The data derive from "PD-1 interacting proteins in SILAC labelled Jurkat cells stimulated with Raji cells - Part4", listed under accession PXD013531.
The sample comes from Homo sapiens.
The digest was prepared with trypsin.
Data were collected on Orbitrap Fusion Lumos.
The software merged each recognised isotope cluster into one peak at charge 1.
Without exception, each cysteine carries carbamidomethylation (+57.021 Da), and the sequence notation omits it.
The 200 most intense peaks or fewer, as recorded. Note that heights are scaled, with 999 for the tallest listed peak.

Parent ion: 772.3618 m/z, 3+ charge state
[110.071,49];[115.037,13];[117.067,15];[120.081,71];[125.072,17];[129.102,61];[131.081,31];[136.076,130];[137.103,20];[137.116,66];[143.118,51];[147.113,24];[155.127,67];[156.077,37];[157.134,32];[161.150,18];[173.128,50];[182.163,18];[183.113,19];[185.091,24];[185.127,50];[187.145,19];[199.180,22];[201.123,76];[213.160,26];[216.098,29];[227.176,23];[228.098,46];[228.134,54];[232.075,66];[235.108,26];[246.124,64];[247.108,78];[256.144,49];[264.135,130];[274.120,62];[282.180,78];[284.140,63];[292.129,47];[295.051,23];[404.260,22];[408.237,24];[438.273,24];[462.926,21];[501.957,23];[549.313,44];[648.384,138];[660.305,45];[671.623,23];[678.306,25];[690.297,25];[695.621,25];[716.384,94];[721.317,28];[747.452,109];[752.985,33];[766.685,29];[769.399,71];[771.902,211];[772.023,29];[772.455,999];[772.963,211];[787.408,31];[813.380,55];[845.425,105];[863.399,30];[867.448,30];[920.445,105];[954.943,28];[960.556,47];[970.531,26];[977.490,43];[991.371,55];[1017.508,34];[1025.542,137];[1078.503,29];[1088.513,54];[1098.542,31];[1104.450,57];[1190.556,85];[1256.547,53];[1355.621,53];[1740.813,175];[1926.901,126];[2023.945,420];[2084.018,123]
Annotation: y1 = 155.127; y6 = 813.380; y10 = 1256.547; y11 = 1355.621; y11^2 = 678.306; y15 = 1740.813; y16 = 1926.901; y17 = 2023.945; b2 = 292.129; y1-18 = 137.116; y16-18^2 = 954.943; b2-18 = 274.120; a2 = 264.135; precursor-17^3 = 766.685; immonium H = 110.071; immonium F = 120.081; immonium Y = 136.076
Proposed sequence: QYPWGTVQVENEAHCDFVK[+8.0142]
ID confidence: 70%
Alternatives: other (30%)